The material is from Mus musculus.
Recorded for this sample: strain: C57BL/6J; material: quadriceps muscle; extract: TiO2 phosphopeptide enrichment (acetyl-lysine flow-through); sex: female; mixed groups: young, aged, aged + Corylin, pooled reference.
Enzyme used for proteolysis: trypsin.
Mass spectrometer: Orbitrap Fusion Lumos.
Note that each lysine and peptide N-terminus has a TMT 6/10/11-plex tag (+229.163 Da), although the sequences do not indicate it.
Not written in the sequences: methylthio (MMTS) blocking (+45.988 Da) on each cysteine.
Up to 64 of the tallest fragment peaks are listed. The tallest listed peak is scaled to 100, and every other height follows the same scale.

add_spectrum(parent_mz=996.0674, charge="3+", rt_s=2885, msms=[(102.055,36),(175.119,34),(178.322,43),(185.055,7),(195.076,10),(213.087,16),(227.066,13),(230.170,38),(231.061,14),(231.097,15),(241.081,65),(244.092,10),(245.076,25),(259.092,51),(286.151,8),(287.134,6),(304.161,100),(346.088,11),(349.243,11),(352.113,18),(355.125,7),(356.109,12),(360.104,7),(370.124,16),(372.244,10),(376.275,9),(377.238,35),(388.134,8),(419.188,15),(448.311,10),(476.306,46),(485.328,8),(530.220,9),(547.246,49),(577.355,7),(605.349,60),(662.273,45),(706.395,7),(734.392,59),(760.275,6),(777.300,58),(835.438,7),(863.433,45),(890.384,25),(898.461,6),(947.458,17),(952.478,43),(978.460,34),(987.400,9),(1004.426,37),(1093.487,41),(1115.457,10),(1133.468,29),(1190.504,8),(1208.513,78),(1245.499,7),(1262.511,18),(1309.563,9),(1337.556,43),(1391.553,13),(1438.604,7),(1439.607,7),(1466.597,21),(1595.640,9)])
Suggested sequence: FVEEEDDDEEEEEENLDDQDER (confidence 0.99)
PTMs: only the fixed ones
Formula: C117[13C]4H177N28[15N]O59
Monoisotopic mass: 2985.1846 Da
Error: -1.4 ppm
Intensity explained: 86%
Bonds covered: 21 of 21
Source protein: Transcription elongation factor SPT6 (Supt6h, Q62383)
Protein's organism: Mus musculus
Measured neutral mass: 2985.180 Da
Order not shown by the fragments: none
Explained peaks: 102.055 imm. E, 175.119 y1, 227.066 ED-H2O internal, 230.170 cleaved tag, 231.061 DD internal, 231.097 EE-CO internal, 241.081 EE-H2O internal, 244.092 EN internal, 245.076 ED internal, 259.092 EE internal, 286.151 y2-H2O, 287.134 y2-NH3, 304.161 y2, 346.088 DDD internal, 349.243 a1, 360.104 EDD internal, 370.124 EEE-H2O internal, 377.238 b1, 388.134 EEE internal, 419.188 y3, 448.311 a2, 476.306 b2, 530.220 y4-NH3, 547.246 y4, 577.355 a3, 605.349 b3, 662.273 y5, 706.395 a4, 734.392 b4, 760.275 y6-NH3, 777.300 y6, 835.438 a5, 863.433 b5, 890.384 y7, 978.460 b6, 987.400 y8-NH3, 1004.426 y8, 1093.487 b7, 1115.457 y9-H2O, 1133.468 y9, 1190.504 b8-H2O, 1208.513 b8, 1262.511 y10, 1309.563 a9, 1337.556 b9, 1391.553 y11, 1438.604 a10, 1439.607 a10+i, 1466.597 b10, 1595.640 b11